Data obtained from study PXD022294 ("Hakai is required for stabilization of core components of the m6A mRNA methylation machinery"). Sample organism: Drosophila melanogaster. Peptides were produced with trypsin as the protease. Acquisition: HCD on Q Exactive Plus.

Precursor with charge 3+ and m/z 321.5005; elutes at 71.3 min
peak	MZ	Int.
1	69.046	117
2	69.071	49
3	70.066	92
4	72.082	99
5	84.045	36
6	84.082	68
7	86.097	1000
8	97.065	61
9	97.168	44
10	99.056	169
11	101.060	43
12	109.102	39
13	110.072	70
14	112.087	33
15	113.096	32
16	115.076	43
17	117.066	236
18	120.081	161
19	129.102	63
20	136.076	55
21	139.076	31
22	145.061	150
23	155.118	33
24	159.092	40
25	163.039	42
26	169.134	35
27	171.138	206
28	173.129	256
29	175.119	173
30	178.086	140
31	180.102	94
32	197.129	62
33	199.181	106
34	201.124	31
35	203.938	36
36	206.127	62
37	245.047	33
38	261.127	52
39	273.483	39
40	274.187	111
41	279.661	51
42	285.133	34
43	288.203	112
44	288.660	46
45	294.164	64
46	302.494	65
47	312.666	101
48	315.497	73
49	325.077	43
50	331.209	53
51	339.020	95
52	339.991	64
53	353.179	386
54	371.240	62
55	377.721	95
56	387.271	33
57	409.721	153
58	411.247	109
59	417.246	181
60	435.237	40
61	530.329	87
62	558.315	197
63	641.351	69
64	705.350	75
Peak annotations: y1 = 175.12, y2 = 274.19, y3 = 411.25, y3++ = 206.13, y4 = 558.32, y4++ = 279.66, y5 = 705.35, y5++ = 353.18, y6++ = 409.72, y6+++ = 273.48, y7+++ = 302.49, b2 = 145.06, y5-CH4SO = 641.35, y6-CH4SO++ = 377.72, a2 = 117.07, precursor-H2O+++ = 315.50, int SI-CO = 173.13, int SI = 201.12, int IM(ox) = 261.13, int FH = 285.13, V immonium = 72.08, L/I immonium = 86.10, H immonium = 110.07, R-NH3 immonium = 112.09, F immonium = 120.08
What it could be: {"GSIM(ox)FHVR": "99%"}
Modified residues: oxidation on M4
Chemical formula: C42H67N13O11S
Theoretical neutral mass: 961.4804 Da
Precursor error: -0.7 ppm
Protein match: LD24616p (cno, Q95TT5)
Organism: Drosophila melanogaster
Precursor neutral mass: 961.480 Da
Order not fixed by the main ion series: none